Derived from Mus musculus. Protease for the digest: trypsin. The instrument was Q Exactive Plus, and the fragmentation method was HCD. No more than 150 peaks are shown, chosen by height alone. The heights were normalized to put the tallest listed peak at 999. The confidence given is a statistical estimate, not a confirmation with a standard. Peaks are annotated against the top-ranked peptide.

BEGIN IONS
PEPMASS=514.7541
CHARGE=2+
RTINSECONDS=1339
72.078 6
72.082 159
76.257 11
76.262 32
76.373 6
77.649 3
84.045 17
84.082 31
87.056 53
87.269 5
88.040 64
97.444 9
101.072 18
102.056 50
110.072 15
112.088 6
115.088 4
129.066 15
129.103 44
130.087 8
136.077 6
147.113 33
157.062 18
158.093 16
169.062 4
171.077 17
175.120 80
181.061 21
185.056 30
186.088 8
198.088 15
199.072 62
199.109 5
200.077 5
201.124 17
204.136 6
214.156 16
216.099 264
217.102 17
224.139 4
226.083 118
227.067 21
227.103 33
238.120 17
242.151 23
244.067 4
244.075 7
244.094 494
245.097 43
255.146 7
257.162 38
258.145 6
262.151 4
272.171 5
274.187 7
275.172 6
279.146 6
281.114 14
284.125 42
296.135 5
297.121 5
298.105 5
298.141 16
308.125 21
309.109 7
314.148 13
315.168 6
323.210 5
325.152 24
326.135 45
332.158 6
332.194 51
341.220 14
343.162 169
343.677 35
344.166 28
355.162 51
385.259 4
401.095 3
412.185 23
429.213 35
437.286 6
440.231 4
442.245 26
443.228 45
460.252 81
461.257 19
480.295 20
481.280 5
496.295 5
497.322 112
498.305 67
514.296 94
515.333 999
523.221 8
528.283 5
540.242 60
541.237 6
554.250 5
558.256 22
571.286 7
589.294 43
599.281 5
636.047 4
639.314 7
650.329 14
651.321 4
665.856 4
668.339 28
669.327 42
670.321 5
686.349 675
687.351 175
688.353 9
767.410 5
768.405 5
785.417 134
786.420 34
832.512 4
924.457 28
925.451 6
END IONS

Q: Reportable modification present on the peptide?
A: None.

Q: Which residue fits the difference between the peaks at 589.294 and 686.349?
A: A difference of 97.055 is observed; it matches proline (P), residue mass 97.053.

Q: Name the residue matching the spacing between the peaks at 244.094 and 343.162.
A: The peaks are 99.068 apart, matching valine (V) with residue mass 99.068.

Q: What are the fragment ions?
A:
- y1 +K, 147.113
- y2 +Q, 275.172
- y3 +G, 332.194
- y4 +Q, 460.252
- y5 +E, 589.294
- y6 +P, 686.349
- y6 2+, 343.677
- y7 +V, 785.417
- b2 +NE, 244.094
- b3 +V, 343.162
- y1-H2O, 129.103
- y1-NH3, 130.087
- y2-H2O, 257.162
- y2-NH3, 258.145
- y4-H2O, 442.245
- y4-NH3, 443.228
- y5-H2O, 571.286
- y6-H2O, 668.339
- y6-NH3, 669.327
- y7-H2O, 767.410
- b2-H2O, 226.083
- b2-NH3, 227.067
- b3-H2O, 325.152
- b3-NH3, 326.135
- a1, 87.056
- a2, 216.099
- a3, 315.168
- QG-CO internal, 158.093
- QG internal, 186.088
- PE-CO internal, 199.109
- PE internal, 227.103
- QGQ internal, 314.148
- PEQ internal, 355.162
- PEQG internal, 412.185
- PEQGQ internal, 540.242
- Imm-V, 72.082
- Imm-E-H2O, 84.045
- Imm-K-NH3, 84.082
- Imm-Q, 101.072
- Imm-E, 102.056
- a2 iso1, 217.102
- b2 iso1, 245.097
- b3 iso1, 344.166
- y4 iso1, 461.257
- y6 iso1, 687.351
- y6 iso2, 688.353
- y7 iso1, 786.420

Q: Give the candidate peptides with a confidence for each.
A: NEVPEQGQK
Confidence: 0.99

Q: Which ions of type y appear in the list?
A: y1, y2, y3, y4, y5, y6 and y7.

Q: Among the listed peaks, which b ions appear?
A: b2 and b3.

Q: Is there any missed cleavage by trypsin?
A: No missed cleavages.